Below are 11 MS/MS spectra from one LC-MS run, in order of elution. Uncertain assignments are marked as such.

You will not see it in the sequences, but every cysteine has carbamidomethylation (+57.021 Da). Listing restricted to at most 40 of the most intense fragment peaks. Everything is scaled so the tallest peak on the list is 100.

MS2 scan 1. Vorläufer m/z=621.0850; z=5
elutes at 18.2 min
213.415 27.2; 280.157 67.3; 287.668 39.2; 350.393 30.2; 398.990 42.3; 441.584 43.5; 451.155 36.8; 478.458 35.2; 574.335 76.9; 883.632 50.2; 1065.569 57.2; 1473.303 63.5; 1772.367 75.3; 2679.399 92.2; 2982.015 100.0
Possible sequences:
#1 NAVHEGMSQYKQEQHTTGNEEEPSSKR: possible, 60%
#2 another sequence or form: possible, 40%
Fragment annotation:
y5: 574.335
y5++: 287.668

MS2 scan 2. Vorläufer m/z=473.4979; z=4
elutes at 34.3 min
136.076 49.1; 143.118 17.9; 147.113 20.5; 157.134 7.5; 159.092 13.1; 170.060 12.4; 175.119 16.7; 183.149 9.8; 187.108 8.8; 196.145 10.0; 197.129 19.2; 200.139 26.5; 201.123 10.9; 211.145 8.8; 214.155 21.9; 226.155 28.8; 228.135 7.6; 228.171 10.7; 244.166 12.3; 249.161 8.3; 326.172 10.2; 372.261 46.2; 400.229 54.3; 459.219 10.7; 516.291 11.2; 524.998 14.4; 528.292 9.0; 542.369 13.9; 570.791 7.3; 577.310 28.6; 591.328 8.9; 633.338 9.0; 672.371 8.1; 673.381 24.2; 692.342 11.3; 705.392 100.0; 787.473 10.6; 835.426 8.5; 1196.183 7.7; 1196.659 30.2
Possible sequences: none found

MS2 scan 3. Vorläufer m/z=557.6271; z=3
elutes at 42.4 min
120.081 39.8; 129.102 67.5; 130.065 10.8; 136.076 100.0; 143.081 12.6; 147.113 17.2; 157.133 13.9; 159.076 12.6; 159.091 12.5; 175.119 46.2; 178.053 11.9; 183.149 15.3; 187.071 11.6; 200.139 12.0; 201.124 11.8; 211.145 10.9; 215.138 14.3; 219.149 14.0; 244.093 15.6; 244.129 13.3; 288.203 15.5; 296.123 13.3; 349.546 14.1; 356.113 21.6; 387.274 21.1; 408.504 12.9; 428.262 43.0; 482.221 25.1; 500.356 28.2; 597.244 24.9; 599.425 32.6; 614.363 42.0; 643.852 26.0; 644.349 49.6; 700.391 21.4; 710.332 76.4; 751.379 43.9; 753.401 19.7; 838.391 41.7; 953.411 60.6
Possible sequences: no peptide assigned

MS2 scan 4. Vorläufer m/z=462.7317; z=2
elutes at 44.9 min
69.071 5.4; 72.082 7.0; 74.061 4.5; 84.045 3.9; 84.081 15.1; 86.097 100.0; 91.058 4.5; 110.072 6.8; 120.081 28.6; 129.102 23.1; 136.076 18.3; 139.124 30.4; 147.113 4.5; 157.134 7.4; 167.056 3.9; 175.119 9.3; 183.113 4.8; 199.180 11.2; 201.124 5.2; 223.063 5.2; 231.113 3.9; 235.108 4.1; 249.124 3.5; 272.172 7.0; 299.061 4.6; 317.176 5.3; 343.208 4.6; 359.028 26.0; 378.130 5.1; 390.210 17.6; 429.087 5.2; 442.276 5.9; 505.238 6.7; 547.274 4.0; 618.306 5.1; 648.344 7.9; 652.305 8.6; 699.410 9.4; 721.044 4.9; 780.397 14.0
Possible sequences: unknown

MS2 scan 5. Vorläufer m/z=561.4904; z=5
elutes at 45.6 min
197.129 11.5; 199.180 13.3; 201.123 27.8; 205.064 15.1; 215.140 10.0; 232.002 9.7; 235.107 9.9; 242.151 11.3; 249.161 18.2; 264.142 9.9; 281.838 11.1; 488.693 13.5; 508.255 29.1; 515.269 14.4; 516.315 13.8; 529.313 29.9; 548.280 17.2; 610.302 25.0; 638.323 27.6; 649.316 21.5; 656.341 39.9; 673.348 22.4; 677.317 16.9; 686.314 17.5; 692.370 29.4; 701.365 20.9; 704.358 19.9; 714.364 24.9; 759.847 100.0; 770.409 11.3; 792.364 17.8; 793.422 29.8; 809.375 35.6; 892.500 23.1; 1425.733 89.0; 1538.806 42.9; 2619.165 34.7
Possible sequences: no peptide assigned

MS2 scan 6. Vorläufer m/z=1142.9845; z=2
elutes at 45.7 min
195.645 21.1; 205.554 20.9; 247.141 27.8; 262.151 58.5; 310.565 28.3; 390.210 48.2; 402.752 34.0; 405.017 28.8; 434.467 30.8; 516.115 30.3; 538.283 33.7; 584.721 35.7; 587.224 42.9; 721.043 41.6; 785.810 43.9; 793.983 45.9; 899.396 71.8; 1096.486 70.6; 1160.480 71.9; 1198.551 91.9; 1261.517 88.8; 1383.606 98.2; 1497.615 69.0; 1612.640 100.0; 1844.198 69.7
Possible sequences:
#1 VFTNFDNGETTCSM[Oxidation]QFQSR: probable, 90%
Fragment annotation:
y10: 1261.517
y9: 1160.480
y7: 899.396
y2: 262.151
y3: 390.210
b2: 247.141

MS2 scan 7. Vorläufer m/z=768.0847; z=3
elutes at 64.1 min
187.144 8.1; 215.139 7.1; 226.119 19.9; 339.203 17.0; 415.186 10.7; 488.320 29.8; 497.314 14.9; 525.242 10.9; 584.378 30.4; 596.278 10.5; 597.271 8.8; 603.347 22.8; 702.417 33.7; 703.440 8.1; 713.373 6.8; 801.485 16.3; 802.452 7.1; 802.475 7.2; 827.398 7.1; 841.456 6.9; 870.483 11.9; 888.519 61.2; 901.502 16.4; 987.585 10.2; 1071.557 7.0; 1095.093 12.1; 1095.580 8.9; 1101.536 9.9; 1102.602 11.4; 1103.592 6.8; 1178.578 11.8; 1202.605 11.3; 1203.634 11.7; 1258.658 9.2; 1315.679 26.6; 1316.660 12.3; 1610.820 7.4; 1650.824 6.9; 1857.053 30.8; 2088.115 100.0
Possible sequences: not identified

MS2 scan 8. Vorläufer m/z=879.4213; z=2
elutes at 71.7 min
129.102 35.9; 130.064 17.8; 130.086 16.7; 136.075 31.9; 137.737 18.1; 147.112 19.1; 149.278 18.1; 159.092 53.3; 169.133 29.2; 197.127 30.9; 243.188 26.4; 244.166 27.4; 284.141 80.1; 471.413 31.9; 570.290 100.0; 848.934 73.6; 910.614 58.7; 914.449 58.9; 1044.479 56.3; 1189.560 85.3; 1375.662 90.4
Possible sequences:
#1 VPWWFEGGQTPYYK: likely, 80%
#2 another sequence or form: unlikely, 20%
Fragment annotation:
y4: 570.290
y10: 1189.560
immonium W: 159.092
y1-H2O: 129.102
immonium Y: 136.075
b2: 197.127
a2: 169.133
y1: 147.112
y1-NH3: 130.086

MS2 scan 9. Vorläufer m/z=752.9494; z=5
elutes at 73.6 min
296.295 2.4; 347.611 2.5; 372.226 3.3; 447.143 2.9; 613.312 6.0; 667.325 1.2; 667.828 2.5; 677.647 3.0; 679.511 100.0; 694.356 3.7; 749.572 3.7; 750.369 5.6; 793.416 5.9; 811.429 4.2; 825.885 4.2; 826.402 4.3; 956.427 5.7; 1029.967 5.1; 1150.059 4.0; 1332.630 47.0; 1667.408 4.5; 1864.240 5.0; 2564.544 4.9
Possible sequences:
#1 TNLDHLVTFGDANHDPYFEEIPENELHFYQR: possible, 60%
#2 another sequence or form: possible, 40%
Fragment annotation:
y10: 1332.630
y4: 613.312
b7: 793.416
y23+++: 956.427
y5: 750.369
b15++: 825.885
b6: 694.356

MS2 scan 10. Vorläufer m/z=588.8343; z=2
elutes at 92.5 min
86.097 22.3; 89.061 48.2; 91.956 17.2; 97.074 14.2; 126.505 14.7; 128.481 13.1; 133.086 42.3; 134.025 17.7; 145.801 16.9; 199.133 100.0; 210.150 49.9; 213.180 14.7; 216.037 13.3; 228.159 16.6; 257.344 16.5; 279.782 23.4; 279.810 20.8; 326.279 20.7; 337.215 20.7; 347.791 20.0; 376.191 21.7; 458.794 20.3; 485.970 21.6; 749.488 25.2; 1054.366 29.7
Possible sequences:
#1 FVVGKRNNSR: possible, 55%
#2 another sequence or form: possible, 45%
Fragment annotation:
y3: 376.191

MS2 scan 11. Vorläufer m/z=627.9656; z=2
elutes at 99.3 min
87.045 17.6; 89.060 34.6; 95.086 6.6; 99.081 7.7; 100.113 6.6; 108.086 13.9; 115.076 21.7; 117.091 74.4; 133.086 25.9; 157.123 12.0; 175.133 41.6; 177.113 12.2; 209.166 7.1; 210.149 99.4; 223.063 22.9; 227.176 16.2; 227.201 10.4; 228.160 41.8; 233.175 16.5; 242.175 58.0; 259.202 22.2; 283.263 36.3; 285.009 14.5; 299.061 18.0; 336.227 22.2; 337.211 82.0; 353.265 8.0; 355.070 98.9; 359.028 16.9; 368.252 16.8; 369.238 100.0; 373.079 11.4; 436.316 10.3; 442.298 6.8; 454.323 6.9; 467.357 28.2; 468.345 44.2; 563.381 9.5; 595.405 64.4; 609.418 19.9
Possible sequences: no confident match

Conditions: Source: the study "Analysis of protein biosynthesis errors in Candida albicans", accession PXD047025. The sample was prepared from Candida albicans. Glass-bead lysis, then 12% SDS-PAGE with 8 gel fractions per lane and in-gel tryptic digestion. C18 nanoLC with a 92 min gradient on a Q Exactive, DDA top-10 HCD. Reinjections used exclusion lists of the most abundant peptides. Sample conditions: strain: T0; genotype: wild type; material: cells; medium: YPD; time: exponential phase (OD 1.0-1.5). Cleaved with trypsin. Note that the instrument was Q Exactive.